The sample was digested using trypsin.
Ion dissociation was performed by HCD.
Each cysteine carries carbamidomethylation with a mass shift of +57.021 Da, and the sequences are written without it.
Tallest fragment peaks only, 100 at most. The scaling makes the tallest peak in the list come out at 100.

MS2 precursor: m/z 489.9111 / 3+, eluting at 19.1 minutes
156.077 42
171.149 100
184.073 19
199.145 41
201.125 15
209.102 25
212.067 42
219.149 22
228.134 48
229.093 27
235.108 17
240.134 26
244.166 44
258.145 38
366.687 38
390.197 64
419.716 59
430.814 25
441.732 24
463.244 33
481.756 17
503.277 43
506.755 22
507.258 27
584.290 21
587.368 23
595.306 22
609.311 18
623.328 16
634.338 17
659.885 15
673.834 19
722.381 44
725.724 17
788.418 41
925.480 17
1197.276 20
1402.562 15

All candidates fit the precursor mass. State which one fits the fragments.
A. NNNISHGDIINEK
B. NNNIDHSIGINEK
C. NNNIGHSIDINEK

Choice A (NNNISHGDIINEK). Ion types: b and y; matched: 7 for A, 4 for B and 4 for C.

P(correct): 99%
What each peak is:
* 390.197 = y3+
* 503.277 = y4+
* 212.067 = b2-NH3+
* 788.418 = y7+
* 258.145 = y2-H2O+
* 463.244 = y8++
* 507.258 = y9++ M+1
* 229.093 = b2+
* 506.755 = y9++
* 925.480 = y8+